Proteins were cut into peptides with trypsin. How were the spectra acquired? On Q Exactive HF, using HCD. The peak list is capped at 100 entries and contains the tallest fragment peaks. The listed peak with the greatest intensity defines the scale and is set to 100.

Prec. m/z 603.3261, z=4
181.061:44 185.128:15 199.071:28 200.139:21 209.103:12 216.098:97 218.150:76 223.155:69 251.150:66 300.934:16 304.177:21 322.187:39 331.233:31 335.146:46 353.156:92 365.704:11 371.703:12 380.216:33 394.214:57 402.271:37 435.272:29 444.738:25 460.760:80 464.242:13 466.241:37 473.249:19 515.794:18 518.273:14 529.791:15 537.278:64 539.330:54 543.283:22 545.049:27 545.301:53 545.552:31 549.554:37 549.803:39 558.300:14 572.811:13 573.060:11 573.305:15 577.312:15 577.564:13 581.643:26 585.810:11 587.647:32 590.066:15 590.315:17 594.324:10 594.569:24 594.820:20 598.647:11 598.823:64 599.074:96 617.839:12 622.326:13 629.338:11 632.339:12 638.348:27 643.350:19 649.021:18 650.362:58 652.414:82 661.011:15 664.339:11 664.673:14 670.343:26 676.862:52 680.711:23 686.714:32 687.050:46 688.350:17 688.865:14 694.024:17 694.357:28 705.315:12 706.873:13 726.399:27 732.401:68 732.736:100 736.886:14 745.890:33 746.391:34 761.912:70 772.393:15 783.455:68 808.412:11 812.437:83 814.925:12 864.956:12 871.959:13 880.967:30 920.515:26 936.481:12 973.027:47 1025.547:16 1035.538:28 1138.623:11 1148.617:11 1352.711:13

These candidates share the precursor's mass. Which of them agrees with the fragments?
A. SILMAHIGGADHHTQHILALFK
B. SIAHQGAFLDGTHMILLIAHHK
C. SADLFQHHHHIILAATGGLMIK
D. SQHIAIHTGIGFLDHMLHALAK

D.

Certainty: near certain
Assignments:
185.128: int(IA)
199.071: b(2)-NH3
200.139: y(2)-H2O
209.103: int(HA)
216.098: b(2)
218.150: y(2)
223.155: int(HI-CO)
251.150: int(HI)
322.187: int(HIA)
331.233: y(3)
335.146: b(3)-H2O
353.156: b(3)
394.214: b(7)++
402.271: y(4)
435.272: int(HIAI)
444.738: b(8)++
460.760: y(8)++
464.242: b(9)-H2O++
466.241: b(4)
473.249: b(9)++
518.273: y(9)++
529.791: b(10)++
537.278: b(5)
539.330: y(5)
543.283: b(15)+++
549.554: y(20)++++
549.803: y(20)++++ iso1
558.300: b(11)++
587.647: y(16)+++
598.823: parent-H2O++++
599.074: parent-NH3++++
649.021: y(18)+++
650.362: b(6)
652.414: y(6)
670.343: b(18)+++
676.862: y(12)++
686.714: y(19)+++
687.050: y(19)+++ iso1
694.024: b(19)+++
694.357: b(19)+++ iso1
732.401: y(20)+++
732.736: y(20)+++ iso1
736.886: b(14)-H2O++
745.890: b(14)++
746.391: b(14)++ iso1
761.912: y(14)++
783.455: y(7)
812.437: y(15)++
871.959: y(16)-H2O++
880.967: y(16)++
920.515: y(8)
936.481: b(17)++
973.027: y(18)++
1035.538: y(9)
1148.617: y(10)
1352.711: y(12)